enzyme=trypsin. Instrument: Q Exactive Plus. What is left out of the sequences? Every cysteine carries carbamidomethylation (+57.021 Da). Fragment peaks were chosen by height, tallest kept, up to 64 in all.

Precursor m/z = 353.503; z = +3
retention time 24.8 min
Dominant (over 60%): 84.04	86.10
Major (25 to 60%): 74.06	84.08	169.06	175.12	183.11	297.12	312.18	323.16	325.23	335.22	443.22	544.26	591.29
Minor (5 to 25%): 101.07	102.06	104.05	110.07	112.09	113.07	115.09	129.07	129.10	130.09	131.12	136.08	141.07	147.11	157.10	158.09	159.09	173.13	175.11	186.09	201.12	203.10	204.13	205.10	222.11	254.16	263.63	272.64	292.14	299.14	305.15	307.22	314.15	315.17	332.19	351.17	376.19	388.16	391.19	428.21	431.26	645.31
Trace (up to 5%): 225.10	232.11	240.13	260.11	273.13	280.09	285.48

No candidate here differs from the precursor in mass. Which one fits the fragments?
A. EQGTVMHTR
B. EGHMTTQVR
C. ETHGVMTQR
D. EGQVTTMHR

D
The matched b and y ions number 3 for A, 1 for B, 1 for C and 8 for D.

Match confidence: 90%
What each peak is:
84.04,immonium E-H2O
443.22,y3
169.06,b2-H2O
175.12,y1
297.12,b3-H2O
312.18,y2
544.26,y4
323.16,y5 2+
74.06,immonium T
645.31,y5
101.07,immonium Q
272.64,y4 2+
110.07,immonium H
102.06,a1
428.21,y7-NH3 2+
314.15,y5-H2O 2+
104.05,immonium M
222.11,y3 2+
112.09,immonium R-NH3
263.63,y4-H2O 2+
158.09,y1-NH3